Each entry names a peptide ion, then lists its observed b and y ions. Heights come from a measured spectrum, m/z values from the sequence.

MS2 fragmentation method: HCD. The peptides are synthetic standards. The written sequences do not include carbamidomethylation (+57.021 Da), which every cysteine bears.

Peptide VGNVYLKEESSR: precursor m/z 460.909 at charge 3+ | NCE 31
136.0737 11 [immonium Y]
157.0972 12 [b2]
175.1190 3 [y1]
262.1510 2 [y2]
271.1401 34 [b3]
349.1830 12 [y3]
368.1852 15 [y6++]
370.2085 2 [b4]
424.7273 12 [y7++]
478.2256 15 [y4]
506.2589 40 [y8++]
555.7931 15 [y9++]
607.2682 42 [y5]
612.8146 16 [y10++]
641.3253 100 [y11++]
735.3632 47 [y6]
848.4472 33 [y7]
1011.5106 27 [y8]
1110.5790 2 [y9]

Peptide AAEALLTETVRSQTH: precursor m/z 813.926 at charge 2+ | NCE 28
143.0815 13 [b2]
156.0768 40 [y1]
257.1244 20 [y2]
272.1241 27 [b3]
343.1612 48 [b4]
456.2453 46 [b5]
472.2150 8 [y4]
529.7649 4 [y9++]
569.3293 17 [b6]
586.3069 15 [y10++]
628.3162 15 [y5]
642.8489 13 [y11++]
670.3770 7 [b7]
678.3675 19 [y12++]
727.3846 13 [y6]
736.3912 2 [b14++]
742.8888 16 [y13++]
778.4073 6 [y14++]
828.4323 31 [y7]
957.4749 35 [y8]
1058.5225 100 [y9]
1155.6368 9 [b11]
1171.6066 70 [y10]
1242.6688 4 [b12]
1284.6907 22 [y11]
1355.7278 7 [y12]
1370.7274 15 [b13]
1471.7751 23 [b14]

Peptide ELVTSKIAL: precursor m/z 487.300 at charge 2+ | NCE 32
132.1019 44 [y1]
203.1390 22 [y2]
243.1339 82 [b2]
316.2231 5 [y3]
316.7025 4 [y6++]
342.2024 5 [b3]
366.2367 2 [y7++]
443.2500 2 [b4]
444.3181 25 [y4]
531.3501 51 [y5]
632.3978 100 [y6]
658.3770 2 [b6]
731.4662 37 [y7]
771.4611 5 [b7]
842.4982 5 [b8]

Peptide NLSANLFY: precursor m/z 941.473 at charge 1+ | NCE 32
182.0812 3 [y1]
228.1343 100 [b2]
315.1663 17 [b3]
329.1496 26 [y2]
386.2034 52 [b4]
500.2463 39 [b5]
613.3304 62 [b6]
760.3988 9 [b7]

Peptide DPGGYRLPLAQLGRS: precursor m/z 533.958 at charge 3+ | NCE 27
106.0499 3 [y1]
213.0870 15 [b2]
270.1085 6 [b3]
280.6612 2 [y5++]
316.1797 3 [y6++]
319.1725 15 [y3]
327.1299 5 [b4]
380.1928 6 [b7++]
421.2481 6 [y8++]
428.7192 13 [b8++]
432.2565 21 [y4]
485.2613 19 [b9++]
520.7798 13 [b10++]
555.8408 5 [y10++]
560.3151 21 [y5]
584.8091 6 [b11++]
631.3522 19 [y6]
637.3724 15 [y11++]
665.8831 31 [y12++]
694.3939 100 [y13++]
742.9202 3 [y14++]
744.4363 3 [y7]
759.3784 6 [b7]
841.4890 3 [y8]
969.5153 5 [b9]
1040.5524 3 [b10]

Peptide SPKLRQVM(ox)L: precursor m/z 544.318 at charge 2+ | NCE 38
132.1019 19 [y1]
185.0921 53 [b2]
279.1373 44 [y2]
291.6897 6 [b5++]
313.1870 13 [b3]
355.7190 36 [b6++]
378.2057 4 [y3]
405.2532 47 [b7++]
426.2711 21 [b4]
452.2758 26 [y7++]
478.7709 27 [b8++]
500.8022 37 [y8++]
582.3722 29 [b5]
662.3654 49 [y5]
710.4308 39 [b6]
775.4495 100 [y6]
809.4992 43 [b7]
903.5444 81 [y7]
956.5346 7 [b8]
1000.5972 6 [y8]

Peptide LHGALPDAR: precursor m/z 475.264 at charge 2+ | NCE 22
175.1190 1 [y1]
246.1561 63 [y2]
251.1503 71 [b2]
308.1717 5 [b3]
379.2088 7 [b4]
418.7223 63 [y8++]
458.2358 30 [y4]
492.2929 17 [b5]
571.3198 6 [y5]
642.3569 7 [y6]
699.3784 100 [y7]
704.3726 34 [b7]

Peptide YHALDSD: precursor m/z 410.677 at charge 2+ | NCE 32
134.0448 66 [y1]
221.0768 25 [y2]
301.1295 100 [b2]
372.1666 81 [b3]
485.2507 11 [b4]
600.2776 17 [b5]
687.3097 3 [b6]

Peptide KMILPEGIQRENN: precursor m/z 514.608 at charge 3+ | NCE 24
133.0608 39 [y1]
247.1037 8 [y2]
260.1427 2 [b2]
292.1855 9 [b5++]
330.6566 14 [y5++]
356.7068 14 [b6++]
373.2268 12 [b3]
376.1463 2 [y3]
385.2175 21 [b7++]
387.1987 12 [y6++]
415.7094 11 [y7++]
441.7595 7 [b8++]
486.3109 69 [b4]
505.7888 6 [b9++]
528.7571 30 [y9++]
532.2474 30 [y4]
583.3636 6 [b5]
583.8394 14 [b10++]
585.2991 5 [y10++]
648.3607 20 [b11++]
660.3060 100 [y5]
705.3821 43 [b12++]
712.4062 22 [b6]
769.4277 100 [b7]
773.3900 6 [y6]
830.4115 20 [y7]
882.5117 12 [b8]
959.4541 3 [y8]

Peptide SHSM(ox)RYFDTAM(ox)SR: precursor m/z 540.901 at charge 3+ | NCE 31
175.1190 4 [y1]
225.0982 100 [b2]
262.1510 4 [y2]
308.1370 4 [b5++]
312.1302 6 [b3]
389.6687 4 [b6++]
409.1864 1 [y3]
463.2029 9 [b7++]
480.2235 9 [y4]
520.7164 12 [b8++]
571.2402 4 [b9++]
581.2712 20 [y5]
581.7691 4 [y9++]
606.7587 3 [b10++]
655.2868 10 [y10++]
680.2764 3 [b11++]
696.2981 12 [y6]
698.8029 78 [y11++]
843.3665 3 [y7]

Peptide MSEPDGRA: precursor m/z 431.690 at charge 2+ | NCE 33
219.0798 15 [b2]
258.1323 14 [y5++]
303.1775 73 [y3]
418.2045 20 [y4]
515.2573 100 [y5]
644.2998 23 [y6]
731.3318 64 [y7]

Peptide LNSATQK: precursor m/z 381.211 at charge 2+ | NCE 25
147.1128 13 [y1]
228.1343 29 [b2]
275.1714 7 [y2]
315.1663 4 [b3]
324.6692 14 [y6++]
376.2191 23 [y3]
447.2562 13 [y4]
534.2882 100 [y5]
648.3311 92 [y6]

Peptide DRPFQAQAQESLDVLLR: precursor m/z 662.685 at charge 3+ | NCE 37
175.1190 52 [y1]
272.1353 33 [b2]
288.2030 20 [y2]
322.6612 34 [b5++]
358.1797 33 [b6++]
369.1881 2 [b3]
401.2871 32 [y3]
422.2090 12 [b7++]
457.7276 15 [b8++]
500.3555 100 [y4]
516.2565 44 [b4]
521.7569 2 [b9++]
586.2782 3 [b10++]
615.3824 82 [y5]
644.3151 95 [b5]
715.3522 60 [b6]
728.4665 36 [y6]
815.4985 89 [y7]
843.4108 62 [b7]
914.4479 28 [b8]
944.5411 72 [y8]
1042.5065 12 [b9]
1072.5997 25 [y9]
1143.6368 30 [y10]
1171.5491 3 [b10]
1258.5811 2 [b11]
1271.6954 3 [y11]
1342.7325 2 [y12]